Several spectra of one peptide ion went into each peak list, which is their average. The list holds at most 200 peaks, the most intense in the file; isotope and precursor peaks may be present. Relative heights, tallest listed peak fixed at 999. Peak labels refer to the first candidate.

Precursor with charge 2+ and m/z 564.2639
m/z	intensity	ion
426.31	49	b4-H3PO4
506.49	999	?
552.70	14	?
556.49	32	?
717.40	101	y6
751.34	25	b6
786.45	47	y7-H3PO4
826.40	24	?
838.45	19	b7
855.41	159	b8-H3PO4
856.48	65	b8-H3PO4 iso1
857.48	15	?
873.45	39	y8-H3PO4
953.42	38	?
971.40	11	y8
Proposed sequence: RSS(+79.97)INISDR
ID confidence: 65%
Not ruled out: RS(+79.97)SINISDR (prob. 30%)
The fragments leave the site open.

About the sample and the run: Species of origin: Plasmodium falciparum. Fragmentation was done with CID. Fragments were measured at unit resolution, so match them within 0.5 m/z.